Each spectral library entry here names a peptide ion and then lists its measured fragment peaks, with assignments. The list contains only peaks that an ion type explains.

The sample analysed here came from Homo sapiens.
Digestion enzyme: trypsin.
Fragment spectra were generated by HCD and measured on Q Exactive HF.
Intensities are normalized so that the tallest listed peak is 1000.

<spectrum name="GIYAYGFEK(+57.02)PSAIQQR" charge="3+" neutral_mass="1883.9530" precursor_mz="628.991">
<mz_array>120.080 136.075 143.117 158.092 171.112 175.118 177.102 185.092 205.097 207.112 221.092 235.107 256.129 292.128 334.175 368.160 431.236 492.782 544.320 615.356 659.346 702.388 781.430 782.418 799.439 984.556 1113.597 1260.667 1317.685</mz_array>
<intensity_array>185 1000 397 30 71 109 76 26 41 147 44 111 37 54 97 26 40 28 30 45 57 73 27 28 859 99 82 22 29</intensity_array>
<annotation>"immonium F" "immonium Y" "a2" "y1-NH3" "b2" "y1" "int GF-CO" "int PS" "int GF" "int YA-CO" "int YG" "int YA" "int PSA" "int AYG" "b3" "int YGF" "y3" "y8(2+)" "y4" "y5" "y11(2+)" "y6" "y7-H2O" "y7-NH3" "y7" "y8" "y9" "y10" "y11"</annotation>
</spectrum>
Chance of being right: 0.90